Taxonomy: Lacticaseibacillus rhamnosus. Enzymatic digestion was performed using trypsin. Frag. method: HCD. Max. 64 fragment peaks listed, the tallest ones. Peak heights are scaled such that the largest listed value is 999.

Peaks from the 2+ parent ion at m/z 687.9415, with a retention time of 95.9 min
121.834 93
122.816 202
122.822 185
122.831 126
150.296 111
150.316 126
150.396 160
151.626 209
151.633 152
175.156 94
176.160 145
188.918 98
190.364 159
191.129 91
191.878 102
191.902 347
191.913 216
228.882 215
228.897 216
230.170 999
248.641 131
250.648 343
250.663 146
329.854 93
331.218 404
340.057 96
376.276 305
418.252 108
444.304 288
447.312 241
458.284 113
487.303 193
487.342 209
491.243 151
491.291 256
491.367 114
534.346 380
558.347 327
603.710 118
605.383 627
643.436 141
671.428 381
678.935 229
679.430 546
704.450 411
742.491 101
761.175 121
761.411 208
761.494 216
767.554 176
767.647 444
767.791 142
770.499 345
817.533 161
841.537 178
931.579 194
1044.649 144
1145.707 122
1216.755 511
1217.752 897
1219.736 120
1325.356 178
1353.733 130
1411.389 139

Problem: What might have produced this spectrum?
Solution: (+229.16)-TLNLVASAK(+229.16) - 99%

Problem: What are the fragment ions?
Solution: y1 at 376.276; y2 at 447.312; y3 at 534.346; y4 at 605.383; y5 at 704.450; y6 at 817.533; y7 at 931.579; b1 at 331.218; b2 at 444.304; b3 at 558.347; b4 at 671.428; b5 at 770.499; b6 at 841.537; a4 at 643.436; precursor-H2O 2+ at 678.935; precursor-NH3 2+ at 679.430; cleaved tag at 230.170